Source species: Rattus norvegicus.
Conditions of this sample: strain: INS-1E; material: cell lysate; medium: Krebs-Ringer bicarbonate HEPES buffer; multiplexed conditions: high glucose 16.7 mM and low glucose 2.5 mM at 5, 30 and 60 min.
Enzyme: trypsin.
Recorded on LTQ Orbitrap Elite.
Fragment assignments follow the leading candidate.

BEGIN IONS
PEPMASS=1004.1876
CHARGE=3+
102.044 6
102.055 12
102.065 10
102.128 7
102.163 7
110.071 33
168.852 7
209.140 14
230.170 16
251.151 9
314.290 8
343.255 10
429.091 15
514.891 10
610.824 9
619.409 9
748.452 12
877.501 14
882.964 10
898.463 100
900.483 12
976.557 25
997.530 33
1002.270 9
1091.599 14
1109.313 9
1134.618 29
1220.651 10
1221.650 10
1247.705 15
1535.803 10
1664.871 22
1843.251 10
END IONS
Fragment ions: y8 898.463, y9 +V 997.530, y10 +H 1134.618, y11 +I 1247.705, b1 +[TMT6plex]-I 343.255, b3 +LY 619.409, b4 +E 748.452, b5 +E 877.501, b6 +V 976.557, b7 +D 1091.599, b8 +E 1220.651, b11 +SEV 1535.803, internal IH 251.151, Imm-E 102.055, Imm-H 110.071, tag ion 230.170, b8 isotope 1221.650
Candidate: [TMT6plex]-ILYEEVDESEVEVIHVPSPALEER
Certainty: highly likely
Runners-up: none found
Elemental formula: C131[13C]4H213N30[15N]O46; Theoretical neutral mass: 3009.5386 Da; Precursor mass error: +0.8 ppm; Explained intensity: 69%; Protein match: dipeptidyl-peptidase IV (Dpp9, A0A8I6GBE0); Protein positions: 373-396; Protein's organism: Rattus norvegicus; Order not fixed by the main ion series: L2-Y3, S9-V11, E12-V13, P17-R24